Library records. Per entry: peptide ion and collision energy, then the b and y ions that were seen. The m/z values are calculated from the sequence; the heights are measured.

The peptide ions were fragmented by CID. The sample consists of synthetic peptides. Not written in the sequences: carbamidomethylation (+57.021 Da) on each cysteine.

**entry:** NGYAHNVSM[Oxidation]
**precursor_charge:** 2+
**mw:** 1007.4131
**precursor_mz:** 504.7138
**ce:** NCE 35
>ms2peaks
• 166.053 40% (y1)
• 172.072 6% (b2)
• 253.085 84% (y2)
• 272.119 1% (b5 2+)
• 302.131 1% (y5 2+)
• 329.141 1% (b6 2+)
• 335.135 38% (b3)
• 337.650 1% (y6 2+)
• 352.154 3% (y3)
• 378.675 1% (b7 2+)
• 406.172 4% (b4)
• 419.182 10% (y7 2+)
• 422.191 9% (b8 2+)
• 447.692 17% (y8 2+)
• 466.197 7% (y4)
• 543.231 7% (b5)
• 603.255 10% (y5)
• 657.274 7% (b6)
• 674.293 63% (y6)
• 756.342 100% (b7)
• 837.356 14% (y7)
• 843.374 64% (b8)
• 894.377 3% (y8)

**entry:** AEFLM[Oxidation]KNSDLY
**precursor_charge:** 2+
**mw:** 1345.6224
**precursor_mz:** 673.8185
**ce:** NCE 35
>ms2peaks
• 201.087 4% (b2)
• 295.165 10% (y2)
• 348.155 12% (b3)
• 370.185 1% (y6 2+)
• 410.192 2% (y3)
• 425.710 2% (b7 2+)
• 461.239 10% (b4)
• 469.226 3% (b8 2+)
• 497.224 1% (y4)
• 500.244 2% (y8 2+)
• 526.740 47% (b9 2+)
• 573.779 57% (y9 2+)
• 583.282 100% (b10 2+)
• 608.275 20% (b5)
• 611.267 3% (y5)
• 638.300 1% (y10 2+)
• 736.370 4% (b6)
• 739.362 16% (y6)
• 850.413 6% (b7)
• 886.398 19% (y7)
• 937.445 7% (b8)
• 999.482 9% (y8)
• 1052.472 35% (b9)
• 1146.550 6% (y9)
• 1165.556 18% (b10)

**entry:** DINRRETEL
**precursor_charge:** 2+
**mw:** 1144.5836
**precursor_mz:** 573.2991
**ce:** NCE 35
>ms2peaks
• 229.118 1% (b2)
• 250.135 1% (b4 2+)
• 261.145 1% (y2)
• 324.172 1% (y5 2+)
• 328.185 3% (b5 2+)
• 343.161 1% (b3)
• 362.192 1% (y3)
• 392.707 11% (b6 2+)
• 402.222 3% (y6 2+)
• 443.230 5% (b7 2+)
• 459.244 17% (y7 2+)
• 491.235 1% (y4)
• 499.262 7% (b4)
• 507.752 36% (b8 2+)
• 515.786 100% (y8 2+)
• 647.336 4% (y5)
• 655.363 2% (b5)
• 784.406 1% (b6)
• 803.437 1% (y6)
• 885.454 3% (b7)
• 917.480 1% (y7)
• 1014.496 1% (b8)

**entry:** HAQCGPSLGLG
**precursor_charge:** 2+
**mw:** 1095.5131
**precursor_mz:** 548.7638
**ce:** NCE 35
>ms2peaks
• 189.123 2% (y2)
• 209.103 1% (b2)
• 246.145 3% (y3)
• 326.137 1% (b6 2+)
• 337.162 1% (b3)
• 359.229 2% (y4)
• 369.653 1% (b7 2+)
• 426.195 1% (b8 2+)
• 446.261 2% (y5)
• 454.706 12% (b9 2+)
• 497.193 8% (b4)
• 511.248 100% (b10 2+)
• 543.314 1% (y6)
• 554.214 1% (b5)
• 600.335 2% (y7)
• 651.267 1% (b6)
• 738.299 4% (b7)
• 760.366 2% (y8)
• 851.383 14% (b8)
• 888.424 1% (y9)
• 908.404 17% (b9)
• 959.461 1% (y10)

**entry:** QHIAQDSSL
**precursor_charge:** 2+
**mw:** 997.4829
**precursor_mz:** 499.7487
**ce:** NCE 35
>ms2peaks
• 219.134 42% (y2)
• 266.125 5% (b2)
• 289.656 2% (b5 2+)
• 306.166 14% (y3)
• 347.169 5% (b6 2+)
• 379.209 12% (b3)
• 390.685 14% (b7 2+)
• 421.193 32% (y4)
• 434.201 100% (b8 2+)
• 435.719 1% (y8 2+)
• 450.246 21% (b4)
• 549.251 19% (y5)
• 578.305 45% (b5)
• 620.289 16% (y6)
• 693.331 26% (b6)
• 733.373 6% (y7)
• 780.363 56% (b7)
• 867.396 48% (b8)
• 870.432 1% (y8)

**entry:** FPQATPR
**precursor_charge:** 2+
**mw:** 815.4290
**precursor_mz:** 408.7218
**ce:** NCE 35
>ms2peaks
• 175.119 1% (y1)
• 245.128 8% (b2)
• 272.172 7% (y2)
• 286.661 5% (y5 2+)
• 335.188 100% (y6 2+)
• 373.187 11% (b3)
• 373.219 11% (y3)
• 444.224 21% (b4)
• 444.257 21% (y4)
• 545.272 1% (b5)
• 572.315 34% (y5)
• 642.325 1% (b6)
• 669.368 3% (y6)

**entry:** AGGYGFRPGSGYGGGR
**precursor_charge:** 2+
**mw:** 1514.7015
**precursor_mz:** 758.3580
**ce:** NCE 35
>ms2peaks
• 232.140 1% (y2)
• 289.162 1% (y3)
• 346.183 3% (y4)
• 349.151 1% (b4)
• 403.701 1% (b8 2+)
• 404.191 1% (y9 2+)
• 406.172 2% (b5)
• 432.212 1% (b9 2+)
• 482.241 3% (y10 2+)
• 504.238 1% (b11 2+)
• 509.247 3% (y5)
• 553.241 4% (b6)
• 555.776 1% (y11 2+)
• 566.268 6% (y6)
• 584.286 5% (y12 2+)
• 614.281 1% (b13 2+)
• 642.791 1% (b14 2+)
• 653.300 3% (y7)
• 665.818 3% (y13 2+)
• 671.302 3% (b15 2+)
• 694.329 6% (y14 2+)
• 709.342 39% (b7)
• 710.322 21% (y8)
• 722.839 3% (y15 2+)
• 806.394 1% (b8)
• 807.374 100% (y9)
• 863.416 2% (b9)
• 950.448 3% (b10)
• 963.476 1% (y10)
• 1007.469 4% (b11)
• 1110.544 1% (y11)
• 1167.565 1% (y12)
• 1170.533 7% (b12)
• 1227.554 4% (b13)
• 1284.576 3% (b14)
• 1341.597 11% (b15)

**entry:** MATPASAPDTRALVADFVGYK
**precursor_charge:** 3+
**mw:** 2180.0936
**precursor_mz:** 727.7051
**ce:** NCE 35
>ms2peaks
• 203.085 1% (b2)
• 304.133 6% (b3)
• 307.171 1% (y5 2+)
• 310.176 1% (y2)
• 364.684 1% (y6 2+)
• 367.198 1% (y3)
• 400.203 1% (y7 2+)
• 401.185 1% (b4)
• 466.266 1% (y4)
• 472.222 1% (b5)
• 506.279 1% (y9 2+)
• 550.264 1% (b11 2+)
• 559.254 1% (b6)
• 613.334 2% (y5)
• 619.848 1% (y11 2+)
• 630.292 2% (b7)
• 642.324 2% (b13 2+)
• 670.372 46% (y12 2+)
• 691.858 2% (b14 2+)
• 728.361 1% (y6)
• 776.412 7% (y14 2+)
• 799.398 2% (y7)
• 811.930 5% (y15 2+)
• 842.371 2% (b9)
• 855.446 13% (y16 2+)
• 858.425 1% (b17 2+)
• 890.965 8% (y17 2+)
• 898.467 4% (y8)
• 939.491 100% (y18 2+)
• 943.419 1% (b10)
• 990.015 14% (y19 2+)
• 1011.551 1% (y9)
• 1025.534 5% (y20 2+)
• 1082.588 1% (y10)
• 1099.520 1% (b11)
• 1170.557 1% (b12)
• 1339.737 1% (y12)
• 1715.842 1% (b17)

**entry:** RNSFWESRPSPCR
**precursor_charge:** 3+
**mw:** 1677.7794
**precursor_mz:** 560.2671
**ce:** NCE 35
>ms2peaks
• 168.078 1% (y2 2+)
• 175.119 3% (y1)
• 216.605 1% (y3 2+)
• 253.130 1% (b4 2+)
• 260.121 1% (y4 2+)
• 271.151 1% (b2)
• 308.647 2% (y5 2+)
• 335.150 1% (y2)
• 358.183 1% (b3)
• 386.698 2% (y6 2+)
• 410.690 2% (b6 2+)
• 430.214 100% (y7 2+)
• 432.202 5% (y3)
• 505.252 6% (b4)
• 519.234 3% (y4)
• 532.257 17% (b8 2+)
• 580.783 1% (b9 2+)
• 587.775 3% (y9 2+)
• 616.287 34% (y5)
• 624.299 6% (b10 2+)
• 661.309 3% (y10 2+)
• 672.826 1% (b11 2+)
• 691.331 7% (b5)
• 704.825 6% (y11 2+)
• 752.841 14% (b12 2+)
• 772.388 1% (y6)
• 820.374 38% (b6)
• 859.420 1% (y7)
• 907.406 2% (b7)
• 1063.507 1% (b8)
• 1321.611 1% (y10)

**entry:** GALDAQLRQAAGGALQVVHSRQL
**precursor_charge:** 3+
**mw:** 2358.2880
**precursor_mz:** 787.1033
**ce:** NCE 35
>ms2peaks
• 242.150 4% (b3)
• 252.150 1% (y4 2+)
• 260.160 1% (y2)
• 320.680 10% (y5 2+)
• 357.177 3% (b4)
• 370.214 7% (y6 2+)
• 413.233 2% (b8 2+)
• 416.262 8% (y3)
• 419.748 5% (y7 2+)
• 428.214 5% (b5)
• 477.262 2% (b9 2+)
• 483.778 5% (y8 2+)
• 503.294 50% (y4)
• 512.780 9% (b10 2+)
• 540.320 15% (y9 2+)
• 548.299 10% (b11 2+)
• 556.273 3% (b6)
• 575.838 5% (y10 2+)
• 576.810 9% (b12 2+)
• 604.349 7% (y11 2+)
• 605.320 16% (b13 2+)
• 632.860 16% (y12 2+)
• 640.353 100% (y5)
• 640.839 100% (b14 2+)
• 668.378 76% (y13 2+)
• 697.381 22% (b15 2+)
• 703.897 7% (y14 2+)
• 739.421 86% (y6)
• 761.410 22% (b16 2+)
• 767.926 31% (y15 2+)
• 810.944 23% (b17 2+)
• 825.458 14% (b8)
• 838.489 57% (y7)
• 845.977 14% (y16 2+)
• 860.479 10% (b18 2+)
• 902.519 14% (y17 2+)
• 929.008 60% (b19 2+)
• 953.516 11% (b9)
• 966.548 81% (y8)
• 972.524 21% (b20 2+)
• 1002.066 20% (y19 2+)
• 1024.553 18% (b10)
• 1050.575 34% (b21 2+)
• 1059.580 26% (y20 2+)
• 1079.632 18% (y9)
• 1095.591 21% (b11)
• 1114.604 12% (b22 2+)
• 1116.122 8% (y21 2+)
• 1150.669 3% (y10)
• 1151.641 3% (y22 2+)
• 1152.612 10% (b12)
• 1207.691 3% (y11)
• 1209.633 8% (b13)
• 1264.712 10% (y12)
• 1280.671 19% (b14)
• 1335.749 3% (y13)
• 1393.755 13% (b15)
• 1406.786 1% (y14)
• 1521.813 3% (b16)
• 1534.845 1% (y15)
• 1620.882 4% (b17)
• 1719.950 5% (b18)

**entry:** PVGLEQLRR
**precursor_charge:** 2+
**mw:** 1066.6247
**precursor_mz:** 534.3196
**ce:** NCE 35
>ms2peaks
• 175.119 55% (y1)
• 197.128 21% (b2)
• 254.150 27% (b3)
• 286.685 15% (y4 2+)
• 331.220 6% (y2)
• 351.206 6% (y5 2+)
• 367.234 15% (b4)
• 407.748 9% (y6 2+)
• 436.259 76% (y7 2+)
• 444.304 17% (y3)
• 447.264 13% (b8 2+)
• 485.793 55% (y8 2+)
• 496.277 44% (b5)
• 572.363 63% (y4)
• 624.335 13% (b6)
• 701.405 12% (y5)
• 737.419 11% (b7)
• 814.489 4% (y6)
• 871.511 23% (y7)
• 893.520 100% (b8)
• 970.579 3% (y8)

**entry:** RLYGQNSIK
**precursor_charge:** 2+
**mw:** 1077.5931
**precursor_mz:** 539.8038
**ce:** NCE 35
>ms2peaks
• 231.140 1% (y4 2+)
• 260.197 14% (y2)
• 270.192 7% (b2)
• 309.672 3% (b5 2+)
• 347.229 10% (y3)
• 366.693 7% (b6 2+)
• 405.211 2% (y7 2+)
• 410.209 41% (b7 2+)
• 433.256 17% (b3)
• 461.272 7% (y4)
• 466.751 2% (b8 2+)
• 490.277 6% (b4)
• 589.330 1% (y5)
• 618.336 24% (b5)
• 646.352 7% (y6)
• 732.379 31% (b6)
• 809.415 6% (y7)
• 819.411 66% (b7)
• 922.499 10% (y8)
• 932.495 100% (b8)

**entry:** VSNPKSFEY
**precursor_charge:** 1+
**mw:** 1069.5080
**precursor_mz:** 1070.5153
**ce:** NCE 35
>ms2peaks
• 301.151 1% (b3)
• 311.124 1% (y2)
• 398.203 2% (b4)
• 458.192 1% (y3)
• 526.298 7% (b5)
• 545.224 1% (y4)
• 613.330 19% (b6)
• 673.319 7% (y5)
• 760.399 32% (b7)
• 770.372 100% (y6)
• 884.415 15% (y7)
• 889.441 65% (b8)
• 971.447 3% (y8)